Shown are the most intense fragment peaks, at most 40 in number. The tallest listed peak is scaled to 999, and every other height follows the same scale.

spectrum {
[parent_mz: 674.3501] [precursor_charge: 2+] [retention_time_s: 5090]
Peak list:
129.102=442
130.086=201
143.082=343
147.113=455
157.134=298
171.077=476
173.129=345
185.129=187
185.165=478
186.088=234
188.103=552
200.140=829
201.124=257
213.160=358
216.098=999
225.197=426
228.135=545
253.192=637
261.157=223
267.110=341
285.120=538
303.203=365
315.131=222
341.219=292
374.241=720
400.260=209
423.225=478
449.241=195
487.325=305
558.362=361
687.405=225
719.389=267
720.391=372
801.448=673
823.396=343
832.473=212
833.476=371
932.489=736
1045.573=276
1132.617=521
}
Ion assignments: 147.11 = y1 +K; 303.20 = y3 +GV; 374.24 = y4 +A; 487.33 = y5 +L; 558.36 = y6 +A; 687.41 = y7 +E; 801.45 = y8 +N; 932.49 = y9 +M; 1045.57 = y10 +L; 216.10 = b2 +NT; 129.10 = y1-H2O; 130.09 = y1-NH3; 285.12 = b3-H2O; 188.10 = a2; 157.13 = AL-CO internal; 173.13 = SL-CO internal; 185.13 = AL internal; 201.12 = SL internal; 228.14 = AGV internal; 315.13 = NEA internal; 341.22 = LAGV internal
Putative IDs:
* NTSLMNEALAGVK - 99%
Modifications: none
Mass error: -0.6 ppm
Explained intensity: 55%

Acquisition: The sample was obtained from Fusobacterium nucleatum subsp. nucleatum ATCC 23726. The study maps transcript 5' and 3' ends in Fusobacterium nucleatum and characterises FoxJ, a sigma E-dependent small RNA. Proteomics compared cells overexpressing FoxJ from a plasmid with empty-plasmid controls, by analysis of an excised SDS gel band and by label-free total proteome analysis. Proteins were cut into peptides with trypsin. Spectra were recorded on Orbitrap Fusion using HCD fragmentation.